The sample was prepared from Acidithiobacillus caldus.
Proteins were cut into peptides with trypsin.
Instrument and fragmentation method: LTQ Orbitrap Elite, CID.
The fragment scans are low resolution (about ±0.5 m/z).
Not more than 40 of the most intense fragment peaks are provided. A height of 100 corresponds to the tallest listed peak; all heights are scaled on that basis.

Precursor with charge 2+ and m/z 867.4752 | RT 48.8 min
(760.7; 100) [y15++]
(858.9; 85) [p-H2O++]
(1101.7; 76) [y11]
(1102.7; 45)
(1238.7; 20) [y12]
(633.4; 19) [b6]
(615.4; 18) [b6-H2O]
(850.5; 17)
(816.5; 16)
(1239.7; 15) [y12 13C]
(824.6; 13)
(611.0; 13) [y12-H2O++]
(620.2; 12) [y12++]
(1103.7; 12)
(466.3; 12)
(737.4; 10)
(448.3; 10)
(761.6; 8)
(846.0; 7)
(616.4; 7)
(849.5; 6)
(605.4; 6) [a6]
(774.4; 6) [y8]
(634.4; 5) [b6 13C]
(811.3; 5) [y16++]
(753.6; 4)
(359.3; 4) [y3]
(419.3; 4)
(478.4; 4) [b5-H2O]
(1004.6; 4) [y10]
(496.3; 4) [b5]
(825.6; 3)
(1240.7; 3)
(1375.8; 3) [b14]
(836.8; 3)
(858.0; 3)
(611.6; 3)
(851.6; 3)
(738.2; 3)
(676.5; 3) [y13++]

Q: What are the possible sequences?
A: LTPALHPMVAATGDALR
Reliability: 99%

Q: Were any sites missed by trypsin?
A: Missed cleavages: none.

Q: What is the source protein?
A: Pyridine nucleotide-disulfide oxidoreductase (BAE30_14305, A0A1E7YSF5), residues 433 to 449; the same sequence is also encoded elsewhere (other genes: 1).

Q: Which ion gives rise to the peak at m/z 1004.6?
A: At m/z 1004.6 the ion is y10, which denotes the last 10 residues (MVAATGDALR), charge 1+.